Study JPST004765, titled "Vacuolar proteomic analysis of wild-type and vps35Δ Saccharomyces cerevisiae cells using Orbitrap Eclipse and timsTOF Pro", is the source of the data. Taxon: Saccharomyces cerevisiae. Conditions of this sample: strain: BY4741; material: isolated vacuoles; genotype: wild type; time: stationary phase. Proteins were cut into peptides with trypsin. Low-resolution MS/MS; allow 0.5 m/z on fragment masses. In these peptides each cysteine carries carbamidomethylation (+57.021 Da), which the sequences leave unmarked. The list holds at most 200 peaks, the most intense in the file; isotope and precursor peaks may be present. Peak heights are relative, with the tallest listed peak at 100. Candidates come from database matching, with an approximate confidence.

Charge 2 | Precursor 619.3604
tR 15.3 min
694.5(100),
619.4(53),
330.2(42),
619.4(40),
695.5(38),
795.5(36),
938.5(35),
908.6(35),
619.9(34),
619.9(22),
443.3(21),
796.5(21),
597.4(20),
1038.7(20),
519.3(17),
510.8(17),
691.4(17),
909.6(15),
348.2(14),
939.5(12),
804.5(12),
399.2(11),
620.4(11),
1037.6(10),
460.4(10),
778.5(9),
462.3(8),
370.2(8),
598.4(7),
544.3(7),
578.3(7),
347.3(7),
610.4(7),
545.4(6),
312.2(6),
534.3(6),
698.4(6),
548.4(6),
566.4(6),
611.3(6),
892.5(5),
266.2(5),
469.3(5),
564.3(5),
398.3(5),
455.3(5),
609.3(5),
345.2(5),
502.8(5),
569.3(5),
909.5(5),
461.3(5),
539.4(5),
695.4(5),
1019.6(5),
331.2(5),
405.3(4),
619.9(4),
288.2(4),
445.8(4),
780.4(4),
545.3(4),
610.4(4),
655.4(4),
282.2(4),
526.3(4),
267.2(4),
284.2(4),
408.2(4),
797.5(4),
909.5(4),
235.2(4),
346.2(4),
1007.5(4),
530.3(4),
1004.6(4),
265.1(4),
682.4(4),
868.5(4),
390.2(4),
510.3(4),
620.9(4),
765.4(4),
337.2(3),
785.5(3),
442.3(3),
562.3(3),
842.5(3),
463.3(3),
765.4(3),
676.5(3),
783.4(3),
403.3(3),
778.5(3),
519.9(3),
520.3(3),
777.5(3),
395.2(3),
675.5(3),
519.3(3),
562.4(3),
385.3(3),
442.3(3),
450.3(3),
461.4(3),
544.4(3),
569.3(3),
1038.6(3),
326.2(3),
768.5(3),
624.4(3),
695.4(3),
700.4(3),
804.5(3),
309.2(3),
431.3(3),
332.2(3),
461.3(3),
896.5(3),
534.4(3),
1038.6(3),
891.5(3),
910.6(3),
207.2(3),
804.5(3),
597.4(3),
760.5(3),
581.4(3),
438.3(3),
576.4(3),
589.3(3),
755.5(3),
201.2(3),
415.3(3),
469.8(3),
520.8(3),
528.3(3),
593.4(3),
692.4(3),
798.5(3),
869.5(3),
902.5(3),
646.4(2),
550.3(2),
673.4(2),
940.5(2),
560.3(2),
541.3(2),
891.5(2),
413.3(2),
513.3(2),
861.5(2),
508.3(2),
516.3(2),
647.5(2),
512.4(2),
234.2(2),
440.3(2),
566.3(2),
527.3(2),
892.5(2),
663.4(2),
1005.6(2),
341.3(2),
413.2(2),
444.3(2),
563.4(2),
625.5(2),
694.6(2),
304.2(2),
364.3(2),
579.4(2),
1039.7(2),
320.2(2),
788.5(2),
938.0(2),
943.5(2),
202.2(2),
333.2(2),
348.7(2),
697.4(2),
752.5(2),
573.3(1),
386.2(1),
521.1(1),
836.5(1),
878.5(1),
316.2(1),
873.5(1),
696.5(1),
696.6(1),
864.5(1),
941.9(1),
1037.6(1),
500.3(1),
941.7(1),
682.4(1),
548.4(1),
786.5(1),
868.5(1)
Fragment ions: 234.2 y2 +SK; 347.3 y3 +I; 460.4 y4 +I; 597.4 y5 +H; 694.5 y6 +P; 795.5 y7 +T; 908.6 y8 +L; 1037.6 y9 +E; 519.3 y9^2+; 201.2 b2 +SI; 330.2 b3 +E; 443.3 b4 +L; 544.3 b5 +T; 778.5 b7 +PH; 1004.6 b9 +II; 676.5 y6-H2O; 777.5 y7-H2O; 1019.6 y9-H2O; 312.2 b3-H2O; 526.3 b5-H2O; 415.3 a4; 444.3 b4 13C; 796.5 y7 13C; 909.5 y8 13C; 1005.6 b9 13C; 1038.6 y9 13C
Proposed sequence: SIELTPHIISK
Match confidence: almost certain, 99%
PTMs: none
Precursor error: -1.2 ppm
Matched intensity: 31%
Protein: Multifunctional protein URA2 (URA2, P07259)
Position in protein: 2116-2126
Taxon: Saccharomyces cerevisiae
Precursor neutral mass: 1236.706 Da
Peptide ends: one end was not made by the enzyme